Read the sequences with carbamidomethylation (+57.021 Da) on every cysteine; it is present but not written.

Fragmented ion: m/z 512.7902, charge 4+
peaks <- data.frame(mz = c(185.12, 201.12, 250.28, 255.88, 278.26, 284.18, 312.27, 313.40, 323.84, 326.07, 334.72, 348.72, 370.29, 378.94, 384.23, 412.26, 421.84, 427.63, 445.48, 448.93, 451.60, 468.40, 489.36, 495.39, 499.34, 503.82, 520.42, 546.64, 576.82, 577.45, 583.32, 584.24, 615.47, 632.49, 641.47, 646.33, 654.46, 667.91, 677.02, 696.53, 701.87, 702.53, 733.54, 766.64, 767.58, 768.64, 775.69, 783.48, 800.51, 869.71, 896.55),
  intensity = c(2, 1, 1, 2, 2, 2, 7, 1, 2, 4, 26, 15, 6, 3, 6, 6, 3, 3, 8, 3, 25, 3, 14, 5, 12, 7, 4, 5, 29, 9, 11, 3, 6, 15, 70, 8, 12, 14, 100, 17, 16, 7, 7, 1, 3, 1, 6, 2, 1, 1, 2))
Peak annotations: y1+ 185.12; y2+ 284.18; y3+ 412.26; y4+ 499.34; y5+ 646.33; y8++ 520.42; y9++ 576.82; y10++ 641.47; y11++ 677.02; y11+++ 451.60; y12++ 733.54; y12+++ 489.36; b5+ 583.32; b6+ 696.53; b6++ 348.72; b7+ 767.58; b7++ 384.23; b8+ 896.55; b8++ 448.93; b12++ 701.87; y10-H2O++ 632.49; y11-H2O++ 667.91; b5+ isotope 584.24; b7+ isotope 768.64
Top hit: IK(+8)DAFLAELK(+8)EQFSQVR(+10) (very high)
Intensity explained: 74% | Bonds covered: 10 of 16 | Taxon: Staphylococcus aureus | Observed mass: 2047.132 Da | Residues the ladder does not order: I1-F5, K10-Q12

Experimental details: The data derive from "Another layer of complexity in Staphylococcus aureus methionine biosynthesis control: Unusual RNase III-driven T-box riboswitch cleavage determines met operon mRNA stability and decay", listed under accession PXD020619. Sample organism: Staphylococcus aureus subsp. aureus str. Newman. Sample details: strain: Newman; material: cells; medium: chemically defined medium without methionine; treatment: methionine addition after methionine deprivation; dose: 10 mM methionine. Digestion enzyme: trypsin. Expect fragment mass errors of up to 0.5 m/z.